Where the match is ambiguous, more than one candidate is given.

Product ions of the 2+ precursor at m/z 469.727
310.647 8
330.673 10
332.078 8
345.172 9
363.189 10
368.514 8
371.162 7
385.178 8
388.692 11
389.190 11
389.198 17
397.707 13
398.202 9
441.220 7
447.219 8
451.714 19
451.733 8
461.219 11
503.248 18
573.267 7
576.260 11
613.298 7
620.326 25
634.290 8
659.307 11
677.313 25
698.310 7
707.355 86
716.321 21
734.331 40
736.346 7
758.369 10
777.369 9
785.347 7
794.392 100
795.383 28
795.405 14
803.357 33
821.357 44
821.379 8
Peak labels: 363.189: y(4); 620.326: y(6); 707.355: y(7); 794.392: y(8); 441.220: y(9)++; 447.219: b(5); 576.260: b(6); 734.331: b(8); 821.357: b(9); 345.172: y(4)-H2O; 777.369: y(8)-NH3; 388.692: y(8)-H2O++; 389.190: y(8)-NH3++; 716.321: b(8)-H2O; 803.357: b(9)-H2O; 461.219: precursor-NH3++
Potential peptides: {"GSSSKEGTSV": 0.99}
Modified residues: none | Share of listed intensity explained: 61% | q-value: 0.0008 | Protein: Ribosome-binding protein 1 (Rrbp1, Q99PL5) | Position in protein: 1596-1605 | Residues the ladder does not order: G7-T8

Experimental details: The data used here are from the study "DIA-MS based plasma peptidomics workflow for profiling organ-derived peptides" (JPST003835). The analysed material came from Mus musculus. Experimental condition: material: liver; extract: endogenous peptide extract. No enzymatic digestion preceded the measurement of these peptides. MS instrument: timsTOF HT.